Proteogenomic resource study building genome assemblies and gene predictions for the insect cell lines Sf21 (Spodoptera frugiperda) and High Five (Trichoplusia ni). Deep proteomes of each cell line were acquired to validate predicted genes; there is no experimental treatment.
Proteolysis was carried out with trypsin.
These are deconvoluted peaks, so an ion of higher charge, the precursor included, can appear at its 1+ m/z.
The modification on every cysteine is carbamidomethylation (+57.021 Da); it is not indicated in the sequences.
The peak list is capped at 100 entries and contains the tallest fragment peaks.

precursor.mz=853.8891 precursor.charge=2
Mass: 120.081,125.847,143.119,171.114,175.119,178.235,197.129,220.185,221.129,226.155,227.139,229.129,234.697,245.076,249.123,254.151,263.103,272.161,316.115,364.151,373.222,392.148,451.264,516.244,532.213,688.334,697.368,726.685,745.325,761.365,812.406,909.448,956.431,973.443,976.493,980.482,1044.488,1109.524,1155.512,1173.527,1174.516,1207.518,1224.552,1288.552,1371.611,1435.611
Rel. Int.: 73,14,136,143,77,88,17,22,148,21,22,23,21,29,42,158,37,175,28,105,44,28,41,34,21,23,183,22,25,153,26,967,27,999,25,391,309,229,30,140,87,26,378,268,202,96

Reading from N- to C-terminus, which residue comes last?
R, arginine.

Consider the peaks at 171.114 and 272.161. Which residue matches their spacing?
The gap amounts to 101.047; the matching residue is threonine (T) at residue mass 101.048.

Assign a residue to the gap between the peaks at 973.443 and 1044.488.
The spacing of 71.045 matches alanine (A), whose residue mass is 71.037.

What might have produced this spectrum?
#1 GLTFDEAPDYM(ox)YLR	near certain, 99%

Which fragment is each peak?
* 120.081 = immonium F
* 143.119 = a2+
* 171.114 = b2+
* 175.119 = y1+
* 221.129 = int TF-CO
* 245.076 = int DE
* 249.123 = int TF
* 254.151 = b3-H2O+
* 263.103 = int FD
* 272.161 = b3+
* 316.115 = int DEA
* 364.151 = int TFD
* 392.148 = int FDE
* 451.264 = y3+
* 516.244 = b5-H2O+
* 697.368 = y5-CH4SO+
* 761.365 = y5+
* 909.448 = y7-CH4SO+
* 973.443 = y7+
* 980.482 = y8-CH4SO+
* 1044.488 = y8+
* 1109.524 = y9-CH4SO+
* 1155.512 = y9-H2O+
* 1173.527 = y9+
* 1224.552 = y10-CH4SO+
* 1288.552 = y10+
* 1435.611 = y11+

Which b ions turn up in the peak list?
b2 and b3.